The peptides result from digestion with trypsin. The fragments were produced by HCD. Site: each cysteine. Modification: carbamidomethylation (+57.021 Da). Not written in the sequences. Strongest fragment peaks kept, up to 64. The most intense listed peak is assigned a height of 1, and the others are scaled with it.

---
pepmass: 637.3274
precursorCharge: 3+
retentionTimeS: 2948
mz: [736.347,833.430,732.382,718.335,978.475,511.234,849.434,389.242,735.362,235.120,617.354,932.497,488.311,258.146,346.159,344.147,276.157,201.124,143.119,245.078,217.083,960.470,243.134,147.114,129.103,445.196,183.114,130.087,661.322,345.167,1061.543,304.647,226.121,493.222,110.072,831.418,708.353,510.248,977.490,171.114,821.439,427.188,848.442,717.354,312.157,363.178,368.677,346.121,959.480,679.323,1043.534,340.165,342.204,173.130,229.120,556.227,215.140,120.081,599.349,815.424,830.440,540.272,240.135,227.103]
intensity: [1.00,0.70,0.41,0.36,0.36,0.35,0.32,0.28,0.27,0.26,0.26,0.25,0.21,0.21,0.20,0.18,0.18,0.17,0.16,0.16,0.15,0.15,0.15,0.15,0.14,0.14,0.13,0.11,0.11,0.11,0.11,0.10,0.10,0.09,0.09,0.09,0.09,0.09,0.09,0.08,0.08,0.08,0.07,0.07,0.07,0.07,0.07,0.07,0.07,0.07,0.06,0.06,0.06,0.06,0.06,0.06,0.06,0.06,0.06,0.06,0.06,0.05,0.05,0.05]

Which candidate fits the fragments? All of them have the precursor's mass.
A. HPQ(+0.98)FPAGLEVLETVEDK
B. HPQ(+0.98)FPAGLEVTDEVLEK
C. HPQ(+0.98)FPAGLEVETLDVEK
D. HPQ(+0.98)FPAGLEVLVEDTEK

The answer is B. Tally of matched b and y ions: 13 for A, 18 for B, 14 for C and 14 for D.

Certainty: high, 99%
Peaks accounted for: immonium H at 110.072 | immonium F at 120.081 | y_1-H2O at 129.103 | y_1-NH3 at 130.087 | internal GL-CO at 143.119 | y_1 at 147.114 | internal GL at 171.114 | internal VT-CO at 173.130 | internal VT-H2O at 183.114 | internal VT at 201.124 | internal LE-CO at 215.140 | internal TD at 217.083 | internal PAG at 226.121 | internal PQ(+0.98) at 227.103 | internal EV at 229.120 | b_2 at 235.120 | internal LE at 243.134 | internal DE at 245.078 | y_2-H2O at 258.146 | y_2 at 276.157 | b_5++ at 304.647 | b_6++ at 340.165 | internal LEV at 342.204 | internal DEV at 344.147 | b_7++ at 368.677 | y_3 at 389.242 | internal EVTD at 445.196 | y_4 at 488.311 | b_4-H2O at 493.222 | b_4 at 511.234 | y_5-H2O at 599.349 | y_5 at 617.354 | b_6 at 679.323 | a_7 at 708.353 | b_7-H2O at 718.335 | y_6 at 732.382 | b_7 at 736.347 | y_7-H2O at 815.424 | a_8 at 821.439 | b_8-H2O at 831.418 | y_7 at 833.430 | b_8 at 849.434 | y_8 at 932.497 | b_9-H2O at 960.470 | b_9 at 978.475 | y_9-H2O at 1043.534 | y_9 at 1061.543